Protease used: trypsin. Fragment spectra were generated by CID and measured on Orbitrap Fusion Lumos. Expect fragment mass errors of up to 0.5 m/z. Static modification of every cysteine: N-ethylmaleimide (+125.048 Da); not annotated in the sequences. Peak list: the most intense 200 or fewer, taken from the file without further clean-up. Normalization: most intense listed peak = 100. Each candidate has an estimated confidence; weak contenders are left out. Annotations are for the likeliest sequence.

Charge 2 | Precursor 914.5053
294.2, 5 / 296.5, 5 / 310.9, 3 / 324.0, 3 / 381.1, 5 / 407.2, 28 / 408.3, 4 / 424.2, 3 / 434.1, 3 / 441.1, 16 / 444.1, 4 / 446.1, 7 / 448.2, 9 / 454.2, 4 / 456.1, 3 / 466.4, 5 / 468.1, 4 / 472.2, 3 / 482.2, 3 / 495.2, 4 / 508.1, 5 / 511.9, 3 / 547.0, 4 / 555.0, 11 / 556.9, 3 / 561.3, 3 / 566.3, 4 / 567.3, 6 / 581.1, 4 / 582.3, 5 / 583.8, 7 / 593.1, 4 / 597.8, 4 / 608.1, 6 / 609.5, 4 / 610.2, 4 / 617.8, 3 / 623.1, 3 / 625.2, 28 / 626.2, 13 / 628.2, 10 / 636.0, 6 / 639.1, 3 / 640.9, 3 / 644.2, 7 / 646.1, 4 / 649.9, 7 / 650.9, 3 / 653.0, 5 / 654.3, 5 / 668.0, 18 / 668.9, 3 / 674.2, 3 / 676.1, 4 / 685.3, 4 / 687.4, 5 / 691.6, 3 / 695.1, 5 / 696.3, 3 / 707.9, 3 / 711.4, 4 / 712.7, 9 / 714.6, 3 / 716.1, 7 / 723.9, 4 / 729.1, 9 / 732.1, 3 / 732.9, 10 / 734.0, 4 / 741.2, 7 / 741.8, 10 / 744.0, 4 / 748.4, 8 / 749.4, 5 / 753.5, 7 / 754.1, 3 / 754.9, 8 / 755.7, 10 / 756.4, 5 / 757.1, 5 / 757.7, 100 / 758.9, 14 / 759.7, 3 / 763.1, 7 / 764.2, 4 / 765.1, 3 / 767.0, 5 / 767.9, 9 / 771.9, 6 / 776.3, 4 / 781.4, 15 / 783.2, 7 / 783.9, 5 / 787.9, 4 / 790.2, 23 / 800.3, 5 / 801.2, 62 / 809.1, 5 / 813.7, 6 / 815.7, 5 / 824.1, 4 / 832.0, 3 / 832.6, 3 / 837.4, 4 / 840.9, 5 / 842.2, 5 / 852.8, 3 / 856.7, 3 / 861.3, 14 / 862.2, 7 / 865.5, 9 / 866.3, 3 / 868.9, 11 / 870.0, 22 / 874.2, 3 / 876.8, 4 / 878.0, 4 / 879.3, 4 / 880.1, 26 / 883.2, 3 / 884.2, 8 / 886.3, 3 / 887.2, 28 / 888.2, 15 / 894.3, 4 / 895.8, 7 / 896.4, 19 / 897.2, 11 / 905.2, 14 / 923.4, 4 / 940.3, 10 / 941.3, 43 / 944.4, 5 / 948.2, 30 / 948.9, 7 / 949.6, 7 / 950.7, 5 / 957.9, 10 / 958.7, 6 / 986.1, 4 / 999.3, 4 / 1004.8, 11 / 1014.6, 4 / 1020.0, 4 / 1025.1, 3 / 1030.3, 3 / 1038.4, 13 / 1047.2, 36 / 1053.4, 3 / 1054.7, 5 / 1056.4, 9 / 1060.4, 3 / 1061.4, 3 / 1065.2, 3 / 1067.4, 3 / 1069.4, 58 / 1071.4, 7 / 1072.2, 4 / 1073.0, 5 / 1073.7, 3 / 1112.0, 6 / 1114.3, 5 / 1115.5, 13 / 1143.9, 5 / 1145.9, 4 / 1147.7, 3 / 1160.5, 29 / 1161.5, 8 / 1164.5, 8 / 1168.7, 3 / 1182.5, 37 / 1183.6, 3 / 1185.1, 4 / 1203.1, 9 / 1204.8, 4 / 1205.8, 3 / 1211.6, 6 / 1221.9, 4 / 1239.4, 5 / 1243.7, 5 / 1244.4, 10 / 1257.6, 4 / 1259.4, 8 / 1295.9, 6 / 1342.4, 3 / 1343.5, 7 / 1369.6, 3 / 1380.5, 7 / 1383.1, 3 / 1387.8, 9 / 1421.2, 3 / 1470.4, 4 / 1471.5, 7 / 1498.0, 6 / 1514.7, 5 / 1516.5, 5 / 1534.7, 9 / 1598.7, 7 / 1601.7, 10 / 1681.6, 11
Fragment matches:
m/z 757.7: y16++
m/z 801.2: y17++
m/z 1047.2: y11+
m/z 948.2: y10+
m/z 1160.5: y12+
m/z 880.1: b9+
m/z 790.2: y8+
m/z 668.0: b7+
m/z 781.4: b8+
m/z 905.2: parent-H2O++
m/z 861.3: y9+
m/z 1038.4: b11+
m/z 1681.6: b18+
m/z 1601.7: y17+
m/z 732.9: y7+
m/z 448.2: y4+
m/z 1259.4: y13+
m/z 1161.5: y12+ M+1
m/z 1380.5: b15+
m/z 1514.7: y16+
m/z 734.0: y7+ M+1
m/z 547.0: y5+
m/z 468.1: b5+
m/z 676.1: y6+
m/z 668.9: b7+ M+1
Best candidate: IISPGTVIVSAGGEVSDVK (confidence 99%)
PTMs: none
Formula: C80H138N20O28
Matched intensity: 29%
Bond coverage: 14 of 18